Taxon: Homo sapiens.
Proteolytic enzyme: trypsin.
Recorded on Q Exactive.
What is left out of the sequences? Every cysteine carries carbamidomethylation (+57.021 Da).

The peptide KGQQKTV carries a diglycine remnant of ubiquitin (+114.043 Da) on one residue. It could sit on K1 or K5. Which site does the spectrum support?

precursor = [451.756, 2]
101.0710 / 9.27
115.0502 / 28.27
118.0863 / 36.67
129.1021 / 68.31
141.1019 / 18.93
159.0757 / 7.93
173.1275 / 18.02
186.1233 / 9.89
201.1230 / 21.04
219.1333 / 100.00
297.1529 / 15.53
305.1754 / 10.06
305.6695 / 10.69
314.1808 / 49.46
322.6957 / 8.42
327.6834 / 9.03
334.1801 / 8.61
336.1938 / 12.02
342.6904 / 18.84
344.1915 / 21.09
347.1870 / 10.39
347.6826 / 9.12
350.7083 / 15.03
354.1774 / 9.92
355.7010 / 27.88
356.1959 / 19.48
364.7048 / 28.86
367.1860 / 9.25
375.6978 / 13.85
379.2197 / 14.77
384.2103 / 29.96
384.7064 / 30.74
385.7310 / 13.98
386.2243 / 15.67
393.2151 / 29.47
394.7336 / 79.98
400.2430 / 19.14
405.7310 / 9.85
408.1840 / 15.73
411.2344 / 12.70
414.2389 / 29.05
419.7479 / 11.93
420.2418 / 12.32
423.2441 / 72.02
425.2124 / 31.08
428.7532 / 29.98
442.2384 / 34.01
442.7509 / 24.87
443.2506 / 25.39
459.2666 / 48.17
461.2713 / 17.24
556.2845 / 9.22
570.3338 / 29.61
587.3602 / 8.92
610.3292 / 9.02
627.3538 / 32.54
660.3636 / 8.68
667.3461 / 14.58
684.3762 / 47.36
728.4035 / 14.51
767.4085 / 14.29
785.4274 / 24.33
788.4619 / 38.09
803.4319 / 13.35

b3 at 314.1808, b4 at 442.2384 and y3 at 461.2713 will fit K5 but will not fit K1. Assigned site K5: KGQQK[GG]TV.

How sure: 99%
Ion assignments: y2 219.1333, b3 314.1808, b5 684.3762, y1 118.0863, b4 442.2384, b4-17 425.2124, b6-17^2+ 384.7064, b6-18^2+ 384.2103, b6^2+ 393.2151, precursor-18^2+ iso1 443.2506, precursor-18^2+ 442.7509, b6 785.4274, y2-18 201.1230, b5^2+ 342.6904, y3 461.2713, b3-17 297.1529, b5-17 667.3461, b6-18 767.4085, b2 186.1233, immonium Q 101.0710, internal-GQQK[GG] 556.2845, b5-17^2+ 334.1801